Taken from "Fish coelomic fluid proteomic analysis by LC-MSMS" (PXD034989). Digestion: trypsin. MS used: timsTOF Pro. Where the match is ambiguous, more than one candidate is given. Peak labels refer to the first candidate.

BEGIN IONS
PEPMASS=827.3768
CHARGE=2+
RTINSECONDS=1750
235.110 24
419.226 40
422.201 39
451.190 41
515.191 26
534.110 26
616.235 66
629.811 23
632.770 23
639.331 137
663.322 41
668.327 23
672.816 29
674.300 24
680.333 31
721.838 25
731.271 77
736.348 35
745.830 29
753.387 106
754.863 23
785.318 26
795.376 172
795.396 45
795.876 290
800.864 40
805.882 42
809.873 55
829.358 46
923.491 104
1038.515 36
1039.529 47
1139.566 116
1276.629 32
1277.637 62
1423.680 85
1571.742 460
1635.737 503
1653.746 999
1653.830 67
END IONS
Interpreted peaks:
ion	m/z
y6	753.387
y8 +GI	923.491
y9 +D	1038.515
y10 +T	1139.566
y11 +H	1276.629
y12 +M(+15.99)	1423.680
b4	515.191
b5 +T	616.235
b6 +D	731.271
b8^2 +GI	451.190
y3-17	422.201
y11-18^2	629.811
prec-64^2	795.376
prec	1653.746
prec-64^2 iso1	795.876
Proposed peptide: ETM(+15.99)HTDGINSLTYR
Certainty: 0.90
Elemental formula: C68H108N20O26S; Matched intensity: 54%; Backbone bonds with an ion: 6 of 13